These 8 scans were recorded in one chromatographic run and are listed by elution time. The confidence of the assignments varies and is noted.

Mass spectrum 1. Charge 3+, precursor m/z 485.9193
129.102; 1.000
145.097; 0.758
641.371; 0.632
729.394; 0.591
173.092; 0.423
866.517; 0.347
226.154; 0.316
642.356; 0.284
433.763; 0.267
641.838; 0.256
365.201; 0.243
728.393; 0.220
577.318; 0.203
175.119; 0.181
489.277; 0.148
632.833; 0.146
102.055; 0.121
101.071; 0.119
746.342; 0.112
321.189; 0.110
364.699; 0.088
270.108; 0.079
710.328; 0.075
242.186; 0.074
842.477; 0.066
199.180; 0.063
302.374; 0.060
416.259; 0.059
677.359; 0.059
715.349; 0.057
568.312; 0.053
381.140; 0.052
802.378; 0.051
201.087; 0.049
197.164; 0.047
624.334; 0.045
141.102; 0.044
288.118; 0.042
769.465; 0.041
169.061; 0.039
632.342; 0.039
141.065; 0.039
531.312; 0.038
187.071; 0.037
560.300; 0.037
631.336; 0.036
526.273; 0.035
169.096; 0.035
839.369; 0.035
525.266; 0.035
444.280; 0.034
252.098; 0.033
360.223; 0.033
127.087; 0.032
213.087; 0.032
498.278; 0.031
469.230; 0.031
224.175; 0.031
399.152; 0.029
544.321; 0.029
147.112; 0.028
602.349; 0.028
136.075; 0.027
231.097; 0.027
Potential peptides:
- TAEGTEPKPQGAIR with an M+1 precursor 50%
Matched peaks:
129.102; 1.000 (unknown)
145.097; 0.758 (a2)
641.371; 0.632 (y6)
729.394; 0.591 (unknown)
173.092; 0.423 (b2)
866.517; 0.347 (y8)
226.154; 0.316 (int. PK)
642.356; 0.284 (unknown)
433.763; 0.267 (y8^2)
641.838; 0.256 (y12^2)
365.201; 0.243 (unknown)
728.393; 0.220 (unknown)
577.318; 0.203 (y11^2)
175.119; 0.181 (y1)
489.277; 0.148 (y9-H2O^2)
632.833; 0.146 (y12-H2O^2)
102.055; 0.121 (imm(E))
101.071; 0.119 (imm(Q))
746.342; 0.112 (unknown)
321.189; 0.110 (y6^2)
364.699; 0.088 (unknown)
270.108; 0.079 (int. EGT-H2O)
710.328; 0.075 (unknown)
242.186; 0.074 (unknown)
842.477; 0.066 (unknown)
199.180; 0.063 (unknown)
302.374; 0.060 (unknown)
416.259; 0.059 (y4)
677.359; 0.059 (y13^2)
715.349; 0.057 (unknown)
568.312; 0.053 (y11-H2O^2)
381.140; 0.052 (unknown)
802.378; 0.051 (unknown)
201.087; 0.049 (int. AE)
197.164; 0.047 (unknown)
624.334; 0.045 (unknown)
141.102; 0.044 (unknown)
288.118; 0.042 (int. EGT)
769.465; 0.041 (y7)
169.061; 0.039 (int. EG-H2O)
632.342; 0.039 (unknown)
141.065; 0.039 (unknown)
531.312; 0.038 (unknown)
187.071; 0.037 (int. EG)
560.300; 0.037 (unknown)
631.336; 0.036 (unknown)
526.273; 0.035 (unknown)
169.096; 0.035 (unknown)
839.369; 0.035 (unknown)
525.266; 0.035 (unknown)
444.280; 0.034 (unknown)
252.098; 0.033 (unknown)
360.223; 0.033 (unknown)
127.087; 0.032 (unknown)
213.087; 0.032 (int. TE-H2O)
498.278; 0.031 (unknown)
469.230; 0.031 (unknown)
224.175; 0.031 (unknown)
399.152; 0.029 (unknown)
544.321; 0.029 (y5)
147.112; 0.028 (unknown)
602.349; 0.028 (unknown)
136.075; 0.027 (unknown)
231.097; 0.027 (int. TE)

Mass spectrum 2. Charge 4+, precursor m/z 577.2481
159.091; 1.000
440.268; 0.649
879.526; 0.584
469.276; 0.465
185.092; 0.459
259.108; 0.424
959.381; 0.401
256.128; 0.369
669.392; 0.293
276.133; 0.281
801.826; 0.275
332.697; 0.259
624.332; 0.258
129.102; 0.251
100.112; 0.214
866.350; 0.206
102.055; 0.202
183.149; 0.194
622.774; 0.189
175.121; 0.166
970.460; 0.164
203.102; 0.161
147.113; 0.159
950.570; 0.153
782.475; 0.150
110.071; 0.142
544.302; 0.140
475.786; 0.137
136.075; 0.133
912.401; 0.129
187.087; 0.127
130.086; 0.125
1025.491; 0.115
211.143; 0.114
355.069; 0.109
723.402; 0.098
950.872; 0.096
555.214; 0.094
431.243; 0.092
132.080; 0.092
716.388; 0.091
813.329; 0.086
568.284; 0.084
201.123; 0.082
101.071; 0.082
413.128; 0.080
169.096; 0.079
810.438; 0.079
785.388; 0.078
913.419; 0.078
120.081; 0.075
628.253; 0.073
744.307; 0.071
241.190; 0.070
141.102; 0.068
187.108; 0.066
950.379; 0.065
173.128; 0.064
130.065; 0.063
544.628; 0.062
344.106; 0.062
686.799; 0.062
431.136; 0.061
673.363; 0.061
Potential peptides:
- SQHSN[Deamidated]HRPSPDQDDEEGIWA 65%
- SQ[Deamidated]HSNHRPSPDQDDEEGIWA 20%
Matched peaks under the best match:
159.091; 1.000 (imm(W))
440.268; 0.649 (unknown)
879.526; 0.584 (unknown)
469.276; 0.465 (unknown)
185.092; 0.459 (unknown)
259.108; 0.424 (unknown)
959.381; 0.401 (b17^2)
256.128; 0.369 (unknown)
669.392; 0.293 (unknown)
276.133; 0.281 (y2)
801.826; 0.275 (b14^2)
332.697; 0.259 (unknown)
624.332; 0.258 (unknown)
129.102; 0.251 (unknown)
100.112; 0.214 (unknown)
866.350; 0.206 (b15^2)
102.055; 0.202 (imm(E))
183.149; 0.194 (unknown)
622.774; 0.189 (b11^2)
175.121; 0.166 (unknown)
970.460; 0.164 (unknown)
203.102; 0.161 (unknown)
147.113; 0.159 (unknown)
950.570; 0.153 (unknown)
782.475; 0.150 (unknown)
110.071; 0.142 (imm(H))
544.302; 0.140 (unknown)
475.786; 0.137 (unknown)
136.075; 0.133 (unknown)
912.401; 0.129 (unknown)
187.087; 0.127 (unknown)
130.086; 0.125 (unknown)
1025.491; 0.115 (unknown)
211.143; 0.114 (unknown)
355.069; 0.109 (unknown)
723.402; 0.098 (unknown)
950.872; 0.096 (b17-NH3^2)
555.214; 0.094 (b5)
431.243; 0.092 (unknown)
132.080; 0.092 (unknown)
716.388; 0.091 (unknown)
813.329; 0.086 (unknown)
568.284; 0.084 (unknown)
201.123; 0.082 (unknown)
101.071; 0.082 (imm(Q))
413.128; 0.080 (unknown)
169.096; 0.079 (unknown)
810.438; 0.079 (unknown)
785.388; 0.078 (unknown)
913.419; 0.078 (unknown)
120.081; 0.075 (unknown)
628.253; 0.073 (unknown)
744.307; 0.071 (b13^2)
241.190; 0.070 (unknown)
141.102; 0.068 (unknown)
187.108; 0.066 (unknown)
950.379; 0.065 (b17-H2O^2)
173.128; 0.064 (unknown)
130.065; 0.063 (unknown)
544.628; 0.062 (unknown)
344.106; 0.062 (unknown)
686.799; 0.062 (b12^2)
431.136; 0.061 (int. DEEG)
673.363; 0.061 (unknown)

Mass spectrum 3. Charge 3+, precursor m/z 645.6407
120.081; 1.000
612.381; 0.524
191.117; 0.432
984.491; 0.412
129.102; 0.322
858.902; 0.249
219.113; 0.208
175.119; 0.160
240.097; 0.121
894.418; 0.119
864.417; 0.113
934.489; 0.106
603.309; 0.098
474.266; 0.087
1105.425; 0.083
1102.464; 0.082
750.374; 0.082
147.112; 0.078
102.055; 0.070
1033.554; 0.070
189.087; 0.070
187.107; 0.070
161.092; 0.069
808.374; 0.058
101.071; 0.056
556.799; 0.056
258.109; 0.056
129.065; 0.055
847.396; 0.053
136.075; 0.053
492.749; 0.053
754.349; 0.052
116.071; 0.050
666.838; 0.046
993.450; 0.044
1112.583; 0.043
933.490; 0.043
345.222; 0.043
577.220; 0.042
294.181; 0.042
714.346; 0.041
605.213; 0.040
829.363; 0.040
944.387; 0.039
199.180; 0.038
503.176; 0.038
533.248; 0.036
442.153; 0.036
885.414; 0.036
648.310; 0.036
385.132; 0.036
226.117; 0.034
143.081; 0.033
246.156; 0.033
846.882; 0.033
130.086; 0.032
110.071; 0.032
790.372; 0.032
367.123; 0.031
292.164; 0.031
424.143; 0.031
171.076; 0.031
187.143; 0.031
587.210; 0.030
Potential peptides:
- FATD[Dehydrated]GEGYKPC[Carbamidomethyl]DPQVIR 45%
- FATDGE[Dehydrated]GYKPC[Carbamidomethyl]DPQVIR 35%
- FAT[Dehydrated]DGEGYKPC[Carbamidomethyl]DPQVIR 5%
Matched peaks under the best match:
120.081; 1.000 (imm(F))
612.381; 0.524 (y5)
191.117; 0.432 (a2)
984.491; 0.412 (y8)
129.102; 0.322 (unknown)
858.902; 0.249 (y15^2)
219.113; 0.208 (b2)
175.119; 0.160 (y1)
240.097; 0.121 (unknown)
894.418; 0.119 (y16^2)
864.417; 0.113 (unknown)
934.489; 0.106 (unknown)
603.309; 0.098 (unknown)
474.266; 0.087 (unknown)
1105.425; 0.083 (unknown)
1102.464; 0.082 (unknown)
750.374; 0.082 (unknown)
147.112; 0.078 (unknown)
102.055; 0.070 (imm(E))
1033.554; 0.070 (unknown)
189.087; 0.070 (unknown)
187.107; 0.070 (unknown)
161.092; 0.069 (unknown)
808.374; 0.058 (y14^2)
101.071; 0.056 (imm(Q))
556.799; 0.056 (y9^2)
258.109; 0.056 (unknown)
129.065; 0.055 (unknown)
847.396; 0.053 (unknown)
136.075; 0.053 (imm(Y))
492.749; 0.053 (y8^2)
754.349; 0.052 (unknown)
116.071; 0.050 (unknown)
666.838; 0.046 (y11^2)
993.450; 0.044 (unknown)
1112.583; 0.043 (y9)
933.490; 0.043 (unknown)
345.222; 0.043 (unknown)
577.220; 0.042 (unknown)
294.181; 0.042 (unknown)
714.346; 0.041 (unknown)
605.213; 0.040 (unknown)
829.363; 0.040 (unknown)
944.387; 0.039 (unknown)
199.180; 0.038 (unknown)
503.176; 0.038 (unknown)
533.248; 0.036 (unknown)
442.153; 0.036 (unknown)
885.414; 0.036 (y16-H2O^2)
648.310; 0.036 (unknown)
385.132; 0.036 (int. TD[Dehydrated]GE)
226.117; 0.034 (int. PQ)
143.081; 0.033 (unknown)
246.156; 0.033 (unknown)
846.882; 0.033 (unknown)
130.086; 0.032 (unknown)
110.071; 0.032 (unknown)
790.372; 0.032 (unknown)
367.123; 0.031 (unknown)
292.164; 0.031 (a3)
424.143; 0.031 (unknown)
171.076; 0.031 (unknown)
187.143; 0.031 (unknown)
587.210; 0.030 (unknown)

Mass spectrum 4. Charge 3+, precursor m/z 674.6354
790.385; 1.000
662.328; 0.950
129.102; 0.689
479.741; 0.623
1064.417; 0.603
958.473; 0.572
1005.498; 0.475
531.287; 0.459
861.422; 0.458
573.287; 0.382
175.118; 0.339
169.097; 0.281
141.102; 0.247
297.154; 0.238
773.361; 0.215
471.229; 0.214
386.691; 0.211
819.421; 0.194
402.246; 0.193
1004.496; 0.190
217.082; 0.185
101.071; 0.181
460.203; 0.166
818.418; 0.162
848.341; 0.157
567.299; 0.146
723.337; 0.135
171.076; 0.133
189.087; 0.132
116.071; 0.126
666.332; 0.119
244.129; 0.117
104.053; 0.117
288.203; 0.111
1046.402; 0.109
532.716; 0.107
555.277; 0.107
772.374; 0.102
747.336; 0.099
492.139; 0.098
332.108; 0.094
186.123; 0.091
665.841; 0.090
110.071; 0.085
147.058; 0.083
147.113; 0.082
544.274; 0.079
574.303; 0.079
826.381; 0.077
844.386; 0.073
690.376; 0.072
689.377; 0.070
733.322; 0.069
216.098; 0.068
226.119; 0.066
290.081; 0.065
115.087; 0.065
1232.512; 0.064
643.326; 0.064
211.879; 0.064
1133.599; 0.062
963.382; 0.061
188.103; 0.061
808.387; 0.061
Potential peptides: no reliable match

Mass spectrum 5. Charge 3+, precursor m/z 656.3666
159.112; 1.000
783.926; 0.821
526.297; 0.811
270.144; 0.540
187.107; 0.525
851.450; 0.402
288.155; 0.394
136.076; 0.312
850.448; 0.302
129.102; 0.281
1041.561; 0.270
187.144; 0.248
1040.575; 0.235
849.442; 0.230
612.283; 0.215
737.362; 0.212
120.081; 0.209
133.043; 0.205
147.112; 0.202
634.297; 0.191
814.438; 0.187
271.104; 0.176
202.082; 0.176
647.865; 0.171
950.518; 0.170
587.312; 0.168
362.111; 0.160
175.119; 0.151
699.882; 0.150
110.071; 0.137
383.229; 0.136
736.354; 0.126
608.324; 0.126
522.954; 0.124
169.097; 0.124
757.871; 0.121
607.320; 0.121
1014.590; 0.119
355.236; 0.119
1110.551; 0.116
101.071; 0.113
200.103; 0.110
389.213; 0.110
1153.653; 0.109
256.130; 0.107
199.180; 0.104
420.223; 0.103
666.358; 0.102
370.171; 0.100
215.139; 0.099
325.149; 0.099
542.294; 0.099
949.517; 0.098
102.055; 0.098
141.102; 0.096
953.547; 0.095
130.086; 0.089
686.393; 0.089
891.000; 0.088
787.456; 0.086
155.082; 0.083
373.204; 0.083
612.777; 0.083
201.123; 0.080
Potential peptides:
- SVTLPASSALSAN[Deamidated]KIPGPQK 85%
Matched peaks:
159.112; 1.000 (a2)
783.926; 0.821 (y16^2)
526.297; 0.811 (y5)
270.144; 0.540 (b3-H2O)
187.107; 0.525 (b2)
851.450; 0.402 (unknown)
288.155; 0.394 (b3)
136.076; 0.312 (unknown)
850.448; 0.302 (unknown)
129.102; 0.281 (y1-H2O)
1041.561; 0.270 (y10 iso1)
187.144; 0.248 (int. TL-CO)
1040.575; 0.235 (y10)
849.442; 0.230 (unknown)
612.283; 0.215 (unknown)
737.362; 0.212 (unknown)
120.081; 0.209 (unknown)
133.043; 0.205 (unknown)
147.112; 0.202 (y1)
634.297; 0.191 (unknown)
814.438; 0.187 (unknown)
271.104; 0.176 (unknown)
202.082; 0.176 (unknown)
647.865; 0.171 (unknown)
950.518; 0.170 (unknown)
587.312; 0.168 (unknown)
362.111; 0.160 (unknown)
175.119; 0.151 (unknown)
699.882; 0.150 (y14^2)
110.071; 0.137 (unknown)
383.229; 0.136 (b4-H2O)
736.354; 0.126 (unknown)
608.324; 0.126 (unknown)
522.954; 0.124 (unknown)
169.097; 0.124 (b2-H2O)
757.871; 0.121 (unknown)
607.320; 0.121 (unknown)
1014.590; 0.119 (unknown)
355.236; 0.119 (unknown)
1110.551; 0.116 (unknown)
101.071; 0.113 (imm(Q))
200.103; 0.110 (unknown)
389.213; 0.110 (unknown)
1153.653; 0.109 (y11)
256.130; 0.107 (int. PAS)
199.180; 0.104 (unknown)
420.223; 0.103 (unknown)
666.358; 0.102 (unknown)
370.171; 0.100 (unknown)
215.139; 0.099 (int. TL)
325.149; 0.099 (unknown)
542.294; 0.099 (unknown)
949.517; 0.098 (unknown)
102.055; 0.098 (unknown)
141.102; 0.096 (unknown)
953.547; 0.095 (y9)
130.086; 0.089 (y1-NH3)
686.393; 0.089 (unknown)
891.000; 0.088 (y18^2)
787.456; 0.086 (unknown)
155.082; 0.083 (int. PG)
373.204; 0.083 (unknown)
612.777; 0.083 (unknown)
201.123; 0.080 (int. VT)

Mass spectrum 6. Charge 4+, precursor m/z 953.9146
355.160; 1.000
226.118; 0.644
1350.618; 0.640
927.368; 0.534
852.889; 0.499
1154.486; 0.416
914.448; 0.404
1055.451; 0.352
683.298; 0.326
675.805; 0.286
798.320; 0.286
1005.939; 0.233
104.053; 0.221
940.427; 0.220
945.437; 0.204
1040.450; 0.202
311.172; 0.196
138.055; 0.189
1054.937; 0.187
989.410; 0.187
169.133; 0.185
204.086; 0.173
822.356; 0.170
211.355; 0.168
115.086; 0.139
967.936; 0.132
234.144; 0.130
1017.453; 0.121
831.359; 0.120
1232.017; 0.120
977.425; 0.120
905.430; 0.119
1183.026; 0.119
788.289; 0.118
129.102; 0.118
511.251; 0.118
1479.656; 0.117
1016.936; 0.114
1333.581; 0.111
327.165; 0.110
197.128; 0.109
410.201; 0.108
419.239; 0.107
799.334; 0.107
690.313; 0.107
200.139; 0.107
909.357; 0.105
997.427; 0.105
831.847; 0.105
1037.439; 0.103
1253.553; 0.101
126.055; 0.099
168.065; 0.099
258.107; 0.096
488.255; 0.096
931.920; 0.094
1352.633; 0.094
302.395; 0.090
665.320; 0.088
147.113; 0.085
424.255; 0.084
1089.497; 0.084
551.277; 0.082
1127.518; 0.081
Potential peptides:
- RYVS[Phospho]SDGTEKEEVTMQGMPQEPVNIEDGDNYSK 70%
- RYVSS[Phospho]DGTEKEEVTMQGMPQEPVNIEDGDNYSK 25%
Matched peaks under the best match:
355.160; 1.000 (int. PQE)
226.118; 0.644 (int. PQ)
1350.618; 0.640 (y12)
927.368; 0.534 (y8)
852.889; 0.499 (y15^2)
1154.486; 0.416 (y10)
914.448; 0.404 (unknown)
1055.451; 0.352 (b18^2 iso1)
683.298; 0.326 (y6)
675.805; 0.286 (y12^2)
798.320; 0.286 (y7)
1005.939; 0.233 (b18-H3PO4^2)
104.053; 0.221 (imm(M))
940.427; 0.220 (b17-H3PO4^2)
945.437; 0.204 (unknown)
1040.450; 0.202 (y9)
311.172; 0.196 (int. PVN)
138.055; 0.189 (unknown)
1054.937; 0.187 (b18^2)
989.410; 0.187 (b17^2)
169.133; 0.185 (int. PV-CO)
204.086; 0.173 (unknown)
822.356; 0.170 (b14-H2O^2)
211.355; 0.168 (unknown)
115.086; 0.139 (unknown)
967.936; 0.132 (unknown)
234.144; 0.130 (y2)
1017.453; 0.121 (unknown)
831.359; 0.120 (b14^2)
1232.017; 0.120 (b21^2)
977.425; 0.120 (b9-H3PO4)
905.430; 0.119 (unknown)
1183.026; 0.119 (b21-H3PO4^2)
788.289; 0.118 (b6)
129.102; 0.118 (y1-H2O)
511.251; 0.118 (y4)
1479.656; 0.117 (y13)
1016.936; 0.114 (unknown)
1333.581; 0.111 (y12-NH3)
327.165; 0.110 (unknown)
197.128; 0.109 (int. PV)
410.201; 0.108 (unknown)
419.239; 0.107 (b3)
799.334; 0.107 (y7 iso1)
690.313; 0.107 (b6-H3PO4)
200.139; 0.107 (unknown)
909.357; 0.105 (y8-H2O)
997.427; 0.105 (unknown)
831.847; 0.105 (b14^2 iso1)
1037.439; 0.103 (unknown)
1253.553; 0.101 (y11)
126.055; 0.099 (unknown)
168.065; 0.099 (unknown)
258.107; 0.096 (int. QE)
488.255; 0.096 (b4-H3PO4)
931.920; 0.094 (unknown)
1352.633; 0.094 (unknown)
302.395; 0.090 (unknown)
665.320; 0.088 (int. PQEPVN)
147.113; 0.085 (y1)
424.255; 0.084 (int. PVNI)
1089.497; 0.084 (unknown)
551.277; 0.082 (int. PQEPV)
1127.518; 0.081 (unknown)

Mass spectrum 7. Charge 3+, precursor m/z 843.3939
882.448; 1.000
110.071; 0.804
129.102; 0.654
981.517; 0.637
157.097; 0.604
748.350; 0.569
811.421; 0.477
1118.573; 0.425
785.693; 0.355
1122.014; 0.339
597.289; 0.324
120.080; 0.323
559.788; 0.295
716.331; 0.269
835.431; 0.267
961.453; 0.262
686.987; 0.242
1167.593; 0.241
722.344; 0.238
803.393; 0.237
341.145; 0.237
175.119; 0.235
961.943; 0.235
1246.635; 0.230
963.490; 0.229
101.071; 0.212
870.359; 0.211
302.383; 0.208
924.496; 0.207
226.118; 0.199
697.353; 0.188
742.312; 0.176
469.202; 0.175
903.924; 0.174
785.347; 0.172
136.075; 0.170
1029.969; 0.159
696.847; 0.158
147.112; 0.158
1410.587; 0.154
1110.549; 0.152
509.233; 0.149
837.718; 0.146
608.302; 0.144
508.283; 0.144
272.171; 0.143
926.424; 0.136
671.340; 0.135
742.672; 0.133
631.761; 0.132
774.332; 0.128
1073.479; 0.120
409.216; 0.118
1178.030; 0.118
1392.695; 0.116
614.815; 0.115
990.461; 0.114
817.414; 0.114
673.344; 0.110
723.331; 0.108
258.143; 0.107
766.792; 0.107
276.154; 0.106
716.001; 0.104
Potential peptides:
- GVEPSHDDC[Carbamidomethyl]VSVQHVC[Carbamidomethyl]TIVSFR 99%
Matched peaks:
882.448; 1.000 (y7)
110.071; 0.804 (imm(H))
129.102; 0.654 (a2)
981.517; 0.637 (y8)
157.097; 0.604 (b2)
748.350; 0.569 (y19^3)
811.421; 0.477 (unknown)
1118.573; 0.425 (y9)
785.693; 0.355 (unknown)
1122.014; 0.339 (y19^2)
597.289; 0.324 (unknown)
120.080; 0.323 (imm(F))
559.788; 0.295 (y9^2)
716.331; 0.269 (unknown)
835.431; 0.267 (unknown)
961.453; 0.262 (y16^2)
686.987; 0.242 (unknown)
1167.593; 0.241 (unknown)
722.344; 0.238 (unknown)
803.393; 0.237 (unknown)
341.145; 0.237 (unknown)
175.119; 0.235 (y1)
961.943; 0.235 (y16^2 iso1)
1246.635; 0.230 (y10)
963.490; 0.229 (y8-H2O)
101.071; 0.212 (imm(Q))
870.359; 0.211 (unknown)
302.383; 0.208 (unknown)
924.496; 0.207 (unknown)
226.118; 0.199 (unknown)
697.353; 0.188 (unknown)
742.312; 0.176 (unknown)
469.202; 0.175 (unknown)
903.924; 0.174 (y15^2)
785.347; 0.172 (unknown)
136.075; 0.170 (unknown)
1029.969; 0.159 (y17^2)
696.847; 0.158 (unknown)
147.112; 0.158 (unknown)
1410.587; 0.154 (b13)
1110.549; 0.152 (unknown)
509.233; 0.149 (unknown)
837.718; 0.146 (precursor-NH3^3)
608.302; 0.144 (unknown)
508.283; 0.144 (y4)
272.171; 0.143 (unknown)
926.424; 0.136 (unknown)
671.340; 0.135 (unknown)
742.672; 0.133 (unknown)
631.761; 0.132 (unknown)
774.332; 0.128 (b14^2)
1073.479; 0.120 (y18^2)
409.216; 0.118 (y3)
1178.030; 0.118 (y20-NH3^2)
1392.695; 0.116 (unknown)
614.815; 0.115 (y10-H2O^2)
990.461; 0.114 (unknown)
817.414; 0.114 (unknown)
673.344; 0.110 (y11^2)
723.331; 0.108 (unknown)
258.143; 0.107 (a3)
766.792; 0.107 (unknown)
276.154; 0.106 (unknown)
716.001; 0.104 (unknown)

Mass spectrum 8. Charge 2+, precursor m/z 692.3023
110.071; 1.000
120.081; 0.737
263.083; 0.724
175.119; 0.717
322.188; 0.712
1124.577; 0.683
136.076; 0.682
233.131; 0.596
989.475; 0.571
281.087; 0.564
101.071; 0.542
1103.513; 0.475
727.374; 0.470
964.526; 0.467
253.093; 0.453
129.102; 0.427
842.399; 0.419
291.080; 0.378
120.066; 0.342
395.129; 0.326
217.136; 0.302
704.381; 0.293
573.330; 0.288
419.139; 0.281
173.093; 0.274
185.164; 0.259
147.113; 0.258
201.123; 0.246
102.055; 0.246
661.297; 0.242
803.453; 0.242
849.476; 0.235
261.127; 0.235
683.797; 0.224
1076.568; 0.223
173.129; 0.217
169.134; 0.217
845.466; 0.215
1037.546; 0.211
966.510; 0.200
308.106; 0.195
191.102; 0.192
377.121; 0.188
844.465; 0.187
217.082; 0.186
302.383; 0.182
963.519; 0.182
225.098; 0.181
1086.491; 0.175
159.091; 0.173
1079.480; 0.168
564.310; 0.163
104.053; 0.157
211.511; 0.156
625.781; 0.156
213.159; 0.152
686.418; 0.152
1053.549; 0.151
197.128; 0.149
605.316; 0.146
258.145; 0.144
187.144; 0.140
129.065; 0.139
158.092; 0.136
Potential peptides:
- [Formyl]-DHNFDYLEFR 85%
Matched peaks:
110.071; 1.000 (imm(H))
120.081; 0.737 (imm(F))
263.083; 0.724 (b2-H2O)
175.119; 0.717 (y1)
322.188; 0.712 (y2)
1124.577; 0.683 (unknown)
136.076; 0.682 (imm(Y))
233.131; 0.596 (unknown)
989.475; 0.571 (y7)
281.087; 0.564 (b2)
101.071; 0.542 (unknown)
1103.513; 0.475 (y8)
727.374; 0.470 (y5)
964.526; 0.467 (unknown)
253.093; 0.453 (a2)
129.102; 0.427 (unknown)
842.399; 0.419 (y6)
291.080; 0.378 (unknown)
120.066; 0.342 (unknown)
395.129; 0.326 (b3)
217.136; 0.302 (unknown)
704.381; 0.293 (unknown)
573.330; 0.288 (unknown)
419.139; 0.281 (unknown)
173.093; 0.274 (unknown)
185.164; 0.259 (unknown)
147.113; 0.258 (unknown)
201.123; 0.246 (unknown)
102.055; 0.246 (imm(E))
661.297; 0.242 (unknown)
803.453; 0.242 (unknown)
849.476; 0.235 (unknown)
261.127; 0.235 (unknown)
683.797; 0.224 (precursor-NH3^2)
1076.568; 0.223 (unknown)
173.129; 0.217 (unknown)
169.134; 0.217 (unknown)
845.466; 0.215 (unknown)
1037.546; 0.211 (unknown)
966.510; 0.200 (unknown)
308.106; 0.195 (unknown)
191.102; 0.192 (unknown)
377.121; 0.188 (b3-H2O)
844.465; 0.187 (unknown)
217.082; 0.186 (unknown)
302.383; 0.182 (unknown)
963.519; 0.182 (unknown)
225.098; 0.181 (unknown)
1086.491; 0.175 (y8-NH3)
159.091; 0.173 (unknown)
1079.480; 0.168 (unknown)
564.310; 0.163 (y4)
104.053; 0.157 (unknown)
211.511; 0.156 (unknown)
625.781; 0.156 (unknown)
213.159; 0.152 (unknown)
686.418; 0.152 (unknown)
1053.549; 0.151 (unknown)
197.128; 0.149 (unknown)
605.316; 0.146 (unknown)
258.145; 0.144 (unknown)
187.144; 0.140 (unknown)
129.065; 0.139 (unknown)
158.092; 0.136 (y1-NH3)

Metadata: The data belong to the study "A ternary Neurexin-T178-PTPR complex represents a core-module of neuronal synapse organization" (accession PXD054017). Species listed for the study: Mus musculus and Rattus norvegicus. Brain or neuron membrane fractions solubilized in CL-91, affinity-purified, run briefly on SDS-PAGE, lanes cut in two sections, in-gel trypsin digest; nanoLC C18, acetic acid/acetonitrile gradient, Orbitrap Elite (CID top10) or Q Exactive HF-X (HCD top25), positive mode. Enzyme: trypsin. Fragmentation mode: HCD.